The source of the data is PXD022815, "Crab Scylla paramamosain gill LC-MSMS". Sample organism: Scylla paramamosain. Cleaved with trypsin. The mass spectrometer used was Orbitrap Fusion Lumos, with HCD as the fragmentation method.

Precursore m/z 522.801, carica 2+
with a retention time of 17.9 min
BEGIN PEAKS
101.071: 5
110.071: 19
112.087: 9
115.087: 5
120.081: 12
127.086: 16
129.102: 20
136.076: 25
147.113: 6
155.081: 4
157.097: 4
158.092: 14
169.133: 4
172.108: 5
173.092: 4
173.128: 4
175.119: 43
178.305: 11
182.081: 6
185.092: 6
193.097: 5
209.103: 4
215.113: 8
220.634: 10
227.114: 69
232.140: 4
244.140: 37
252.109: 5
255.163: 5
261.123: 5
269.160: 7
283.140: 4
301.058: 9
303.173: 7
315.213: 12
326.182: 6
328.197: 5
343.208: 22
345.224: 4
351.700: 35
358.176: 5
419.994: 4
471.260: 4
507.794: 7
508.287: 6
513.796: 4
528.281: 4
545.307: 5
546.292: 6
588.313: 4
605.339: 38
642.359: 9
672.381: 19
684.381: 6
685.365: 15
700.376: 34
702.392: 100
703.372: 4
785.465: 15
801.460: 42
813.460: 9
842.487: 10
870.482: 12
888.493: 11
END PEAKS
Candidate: SRVPPYLGR (near certain, 99%)
Formula: C47H77N15O12 | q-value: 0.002 | Peptide ends: one end was not made by the enzyme | Order not shown by the fragments: S1-R2
Fragment assignments:
BEGIN PEAKS
101.071: 5 (none)
110.071: 19 (none)
112.087: 9 (Imm-R-NH3)
115.087: 5 (none)
120.081: 12 (none)
127.086: 16 (none)
129.102: 20 (none)
136.076: 25 (Imm-Y)
147.113: 6 (none)
155.081: 4 (none)
157.097: 4 (none)
158.092: 14 (y1-NH3)
169.133: 4 (none)
172.108: 5 (none)
173.092: 4 (none)
173.128: 4 (none)
175.119: 43 (y1)
178.305: 11 (none)
182.081: 6 (none)
185.092: 6 (none)
193.097: 5 (none)
209.103: 4 (none)
215.113: 8 (y2-NH3)
220.634: 10 (b4^2)
227.114: 69 (b2-NH3)
232.140: 4 (y2)
244.140: 37 (b2)
252.109: 5 (none)
255.163: 5 (none)
261.123: 5 (int. PY)
269.160: 7 (b5^2)
283.140: 4 (none)
301.058: 9 (none)
303.173: 7 (y5^2)
315.213: 12 (a3)
326.182: 6 (b3-NH3)
328.197: 5 (y3-NH3)
343.208: 22 (b3)
345.224: 4 (y3)
351.700: 35 (y6^2)
358.176: 5 (int. PPY)
419.994: 4 (none)
471.260: 4 (int. PPYL)
507.794: 7 (none)
508.287: 6 (y4)
513.796: 4 (p-H2O^2)
528.281: 4 (int. PPYLG)
545.307: 5 (none)
546.292: 6 (none)
588.313: 4 (y5-NH3)
605.339: 38 (y5)
642.359: 9 (none)
672.381: 19 (a6)
684.381: 6 (none)
685.365: 15 (y6-NH3)
700.376: 34 (b6)
702.392: 100 (y6)
703.372: 4 (none)
785.465: 15 (a7)
801.460: 42 (y7)
813.460: 9 (b7)
842.487: 10 (a8)
870.482: 12 (b8)
888.493: 11 (none)
END PEAKS